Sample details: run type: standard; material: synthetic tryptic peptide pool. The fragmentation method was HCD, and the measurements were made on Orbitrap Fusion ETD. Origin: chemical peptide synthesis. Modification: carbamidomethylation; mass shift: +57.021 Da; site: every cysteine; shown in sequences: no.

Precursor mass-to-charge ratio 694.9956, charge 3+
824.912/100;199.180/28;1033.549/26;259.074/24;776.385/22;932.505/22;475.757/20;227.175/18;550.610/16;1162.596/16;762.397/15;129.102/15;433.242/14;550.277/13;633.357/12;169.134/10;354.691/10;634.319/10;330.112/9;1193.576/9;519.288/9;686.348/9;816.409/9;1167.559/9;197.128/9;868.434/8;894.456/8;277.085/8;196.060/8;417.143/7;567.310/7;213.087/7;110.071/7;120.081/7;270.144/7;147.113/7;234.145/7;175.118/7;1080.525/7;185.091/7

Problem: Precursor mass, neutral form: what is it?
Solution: Mass (neutral) 2081.965 Da, computed as (m/z − 1.00728) × 3.

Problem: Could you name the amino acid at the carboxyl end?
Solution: It is arginine (R).

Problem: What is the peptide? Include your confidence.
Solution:
1. EM(+15.99)ASPPSSLSGEFLDTKDR (prob. 99%)

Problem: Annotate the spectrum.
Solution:
824.912,y15^2+
259.074,b2-H2O
776.385,y14^2+
634.319,y5
330.112,b3-H2O
519.288,y4
1167.559,y10
868.434,y16^2+
894.456,y7
277.085,b2
417.143,b4-H2O
213.087,b2-CH4SO
120.081,Imm-F
175.118,y1
1080.525,y9
185.091,int SP
Further peaks fit a co-eluting peptide: ARELHTLEVTGLETVAQSK (3+, m/z 694.71): y1 147.113, y2 234.145, y4 433.242, y6 633.357, y7 762.397, y9 932.505, y10 1033.549